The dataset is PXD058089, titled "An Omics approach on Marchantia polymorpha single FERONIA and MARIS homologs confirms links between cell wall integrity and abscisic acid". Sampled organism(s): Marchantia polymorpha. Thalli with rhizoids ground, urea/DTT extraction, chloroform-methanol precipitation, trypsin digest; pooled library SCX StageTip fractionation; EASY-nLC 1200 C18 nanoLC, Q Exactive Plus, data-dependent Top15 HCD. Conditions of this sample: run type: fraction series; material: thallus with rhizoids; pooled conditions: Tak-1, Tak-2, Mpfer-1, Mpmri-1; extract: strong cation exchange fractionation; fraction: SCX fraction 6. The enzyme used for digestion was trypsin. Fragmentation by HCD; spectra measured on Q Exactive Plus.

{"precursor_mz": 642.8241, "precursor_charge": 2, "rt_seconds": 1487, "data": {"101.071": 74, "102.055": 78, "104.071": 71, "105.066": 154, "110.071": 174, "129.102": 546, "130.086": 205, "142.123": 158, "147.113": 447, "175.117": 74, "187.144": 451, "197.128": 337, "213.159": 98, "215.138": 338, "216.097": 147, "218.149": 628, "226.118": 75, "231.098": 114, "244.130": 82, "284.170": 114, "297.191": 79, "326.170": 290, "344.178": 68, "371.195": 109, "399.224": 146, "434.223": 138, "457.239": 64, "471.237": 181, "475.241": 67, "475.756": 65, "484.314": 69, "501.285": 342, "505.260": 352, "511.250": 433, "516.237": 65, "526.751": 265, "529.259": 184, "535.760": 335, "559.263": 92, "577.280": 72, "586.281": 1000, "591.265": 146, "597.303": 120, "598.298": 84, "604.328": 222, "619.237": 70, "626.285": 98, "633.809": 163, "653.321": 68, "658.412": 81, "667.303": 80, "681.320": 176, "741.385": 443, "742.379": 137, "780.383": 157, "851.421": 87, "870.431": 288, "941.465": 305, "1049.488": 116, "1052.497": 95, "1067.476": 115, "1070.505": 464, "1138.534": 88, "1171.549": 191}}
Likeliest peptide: ITEAEHVASEAK
ID confidence: confident
Modifications: none
Molecular formula: C54H89N15O21
Mass error: -1.6 ppm
Bond coverage: 10 of 11
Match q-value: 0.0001
Precursor neutral mass: 1283.634 Da
Stretches of unproven order: S9-E10
Assigned peaks: 102.055 [imm. E] | 110.071 [imm. H] | 129.102 [y1-H2O] | 130.086 [y1-NH3] | 147.113 [y1] | 187.144 [a2] | 197.128 [b2-H2O] | 215.138 [b2] | 218.149 [y2] | 231.098 [internal TE] | 326.170 [b3-H2O] | 344.178 [b3] | 371.195 [y7^2] | 434.223 [y4] | 471.237 [y9^2] | 505.260 [y5] | 526.751 [y10-H2O^2] | 535.760 [y10^2] | 577.280 [y11-H2O^2] | 586.281 [y11^2] | 604.328 [y6] | 653.321 [a6] | 681.320 [b6] | 741.385 [y7] | 780.383 [b7] | 851.421 [b8] | 870.431 [y8] | 941.465 [y9] | 1049.488 [b10-H2O] | 1052.497 [y10-H2O] | 1070.505 [y10] | 1138.534 [b11] | 1171.549 [y11]